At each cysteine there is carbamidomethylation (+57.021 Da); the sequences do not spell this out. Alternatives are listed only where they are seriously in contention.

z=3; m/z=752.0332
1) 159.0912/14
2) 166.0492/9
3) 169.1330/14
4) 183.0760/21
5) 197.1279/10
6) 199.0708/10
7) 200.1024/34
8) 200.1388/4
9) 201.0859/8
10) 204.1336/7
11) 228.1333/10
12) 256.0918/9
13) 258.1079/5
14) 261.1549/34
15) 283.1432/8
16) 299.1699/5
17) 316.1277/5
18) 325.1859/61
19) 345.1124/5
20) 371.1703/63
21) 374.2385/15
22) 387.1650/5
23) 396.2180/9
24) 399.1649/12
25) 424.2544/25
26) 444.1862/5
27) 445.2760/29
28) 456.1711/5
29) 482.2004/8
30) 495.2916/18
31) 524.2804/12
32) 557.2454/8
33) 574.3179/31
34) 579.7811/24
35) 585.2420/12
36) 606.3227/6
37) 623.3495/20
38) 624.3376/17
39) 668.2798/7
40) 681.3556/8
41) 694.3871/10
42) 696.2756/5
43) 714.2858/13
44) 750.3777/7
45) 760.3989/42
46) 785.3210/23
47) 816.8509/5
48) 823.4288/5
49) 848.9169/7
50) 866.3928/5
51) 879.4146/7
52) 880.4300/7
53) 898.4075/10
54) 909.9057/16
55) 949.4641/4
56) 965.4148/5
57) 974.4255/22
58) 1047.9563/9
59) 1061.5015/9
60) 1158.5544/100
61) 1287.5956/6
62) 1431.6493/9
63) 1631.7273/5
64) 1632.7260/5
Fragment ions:
* 204.1336 = y2
* 261.1549 = y3
* 374.2385 = y4
* 445.2760 = y5
* 574.3179 = y6
* 760.3989 = y7
* 1061.5015 = y10
* 1158.5544 = y11
* 579.7811 = y11^2
* 1287.5956 = y12
* 1431.6493 = y14
* 1631.7273 = y16
* 200.1024 = b2
* 524.2804 = b5
* 623.3495 = b6
* 694.3871 = b7
* 823.4288 = b8
* 183.0760 = b2-NH3
* 606.3227 = b6-NH3
* 949.4641 = b10-H2O
* 169.1330 = int PV-CO
* 197.1279 = int PV
* 200.1388 = int VQ-CO
* 201.0859 = int AE
* 228.1333 = int VQ
* 258.1079 = int AEG
* 299.1699 = int QVA
* 316.1277 = int WE
* 325.1859 = int QPV
* 387.1650 = int WEA
* 399.1649 = int PD(-h2o)GF
* 424.2544 = int PVQV
* 495.2916 = int PVQVA
* 585.2420 = int PD(-h2o)GFW
* 624.3376 = int PVQVAE
* 714.2858 = int PD(-h2o)GFWE
* 159.0912 = W immonium
* 1632.7260 = y16 isotope
Best match: AQPVQVAEGSEPD(-h2o)GFWEALGGK
Match confidence: high
Alternative assignments: n/a
Mods: dehydration on D13 | Elemental formula: C101H148N26O33 | Cleavages seen: 14 of 21 | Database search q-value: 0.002 | Observed mass: 2253.078 Da

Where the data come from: The sample under study is from Homo sapiens. Sample details: material: urine; time: within 72 hours of birth; extract: MStern Blotting tryptic digest. The sample was digested using trypsin. Run on Q Exactive, fragmented with HCD.